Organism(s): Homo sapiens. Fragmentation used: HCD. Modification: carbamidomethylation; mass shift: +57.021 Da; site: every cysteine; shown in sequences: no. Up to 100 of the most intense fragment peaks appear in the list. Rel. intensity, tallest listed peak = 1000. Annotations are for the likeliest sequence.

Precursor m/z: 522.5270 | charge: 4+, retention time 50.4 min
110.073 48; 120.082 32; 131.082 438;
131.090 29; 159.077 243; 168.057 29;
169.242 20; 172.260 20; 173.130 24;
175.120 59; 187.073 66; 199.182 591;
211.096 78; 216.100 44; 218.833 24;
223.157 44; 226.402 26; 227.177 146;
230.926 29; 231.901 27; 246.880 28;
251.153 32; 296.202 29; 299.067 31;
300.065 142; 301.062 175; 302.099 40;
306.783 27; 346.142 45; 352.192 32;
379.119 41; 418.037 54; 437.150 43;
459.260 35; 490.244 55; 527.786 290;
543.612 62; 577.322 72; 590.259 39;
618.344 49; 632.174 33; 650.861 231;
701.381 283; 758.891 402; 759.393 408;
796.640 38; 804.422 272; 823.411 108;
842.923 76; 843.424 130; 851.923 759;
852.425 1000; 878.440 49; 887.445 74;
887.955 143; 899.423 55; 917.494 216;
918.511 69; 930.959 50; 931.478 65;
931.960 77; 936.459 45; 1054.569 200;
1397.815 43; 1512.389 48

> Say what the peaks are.
- y5+, 618.344
- y6+, 804.422
- y7++, 459.260
- y8+, 1054.569
- y8++, 527.786
- y8+++, 352.192
- y9++, 577.322
- y10++, 650.861
- y11++, 701.381
- y12++, 758.891
- y13++, 823.411
- y14++, 851.923
- y15++, 887.445
- y16++, 930.959
- b2+, 227.177
- y14-H2O++, 842.923
- y14-NH3++, 843.424
- y15-H2O++, 878.440
- a2+, 199.182
- imm(H), 110.073
- imm(F), 120.082
- y12++ isotope, 759.393
- y14++ isotope, 852.425
- y15++ isotope, 887.955

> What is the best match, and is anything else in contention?
LLSAGEDTFVHIWKLSRN[Deamidated]
Confidence: fairly confident, 90%

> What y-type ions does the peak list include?
y5, y6, y7, y8, y9, y10, y11, y12, y13, y14, y15 and y16.

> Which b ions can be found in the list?
b2.

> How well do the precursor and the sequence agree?
The theoretical m/z is 522.5285, which gives an error of -2.8 ppm.